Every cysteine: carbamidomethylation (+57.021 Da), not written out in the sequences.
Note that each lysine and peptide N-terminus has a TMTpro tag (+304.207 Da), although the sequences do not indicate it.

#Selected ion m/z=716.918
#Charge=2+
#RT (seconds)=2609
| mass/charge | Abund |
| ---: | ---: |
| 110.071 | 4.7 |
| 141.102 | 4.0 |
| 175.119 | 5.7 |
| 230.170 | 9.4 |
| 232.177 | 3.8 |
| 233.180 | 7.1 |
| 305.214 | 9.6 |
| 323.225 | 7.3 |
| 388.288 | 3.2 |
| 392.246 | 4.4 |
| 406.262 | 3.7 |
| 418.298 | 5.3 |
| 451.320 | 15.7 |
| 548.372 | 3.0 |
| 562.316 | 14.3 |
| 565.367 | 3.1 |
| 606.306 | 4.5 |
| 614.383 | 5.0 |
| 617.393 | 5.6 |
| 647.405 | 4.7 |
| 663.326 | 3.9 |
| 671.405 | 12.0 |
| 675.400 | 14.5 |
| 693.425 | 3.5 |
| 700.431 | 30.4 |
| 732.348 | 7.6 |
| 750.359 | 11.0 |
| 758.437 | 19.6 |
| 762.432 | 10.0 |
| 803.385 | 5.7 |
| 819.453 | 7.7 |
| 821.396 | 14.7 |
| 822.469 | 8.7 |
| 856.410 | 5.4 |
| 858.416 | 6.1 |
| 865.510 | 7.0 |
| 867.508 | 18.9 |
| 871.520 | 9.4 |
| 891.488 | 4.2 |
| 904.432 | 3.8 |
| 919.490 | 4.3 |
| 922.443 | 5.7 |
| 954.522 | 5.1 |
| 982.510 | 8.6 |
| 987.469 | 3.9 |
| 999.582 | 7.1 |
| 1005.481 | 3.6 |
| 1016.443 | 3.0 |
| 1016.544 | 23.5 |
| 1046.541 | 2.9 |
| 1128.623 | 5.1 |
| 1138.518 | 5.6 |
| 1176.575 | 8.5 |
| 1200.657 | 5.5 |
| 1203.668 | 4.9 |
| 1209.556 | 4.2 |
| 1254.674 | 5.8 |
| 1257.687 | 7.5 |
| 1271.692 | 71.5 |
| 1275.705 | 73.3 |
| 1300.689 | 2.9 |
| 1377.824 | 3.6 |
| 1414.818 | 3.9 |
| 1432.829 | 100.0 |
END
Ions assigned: 451.320: y1; 614.383: y2; 671.405: y3; 758.437: y4; 871.520: y5; 999.582: y6; 562.316: b2; 675.400: b3; 762.432: b4; 819.453: b5; 982.510: b6; 406.262: a1; 647.405: a3; 954.522: a6; 1432.829: precursor; 305.214: whole tag
Shortlist: {"EQLSGYK": 0.99}
Modified residues: only the fixed ones | Molecular formula: C52[13C]14H107N11[15N]4O19 | Monoisotopic mass: 1431.8219 Da | Share of listed intensity explained: 35% | Bond coverage: 6 of 6 | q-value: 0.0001 | Protein match: Serine/threonine-protein kinase TAO2 (Taok2, Q9JLS3) | Precursor neutral mass: 1431.821 Da | Order not shown by the fragments: none

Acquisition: Material from Rattus norvegicus was analysed. Recorded for this sample: material: hippocampus; time: aged (70 weeks old at start); tmt mix: ethanol gavage and water gavage rats; fraction: 3. Proteolysis: trypsin. Data were collected on Q Exactive HF.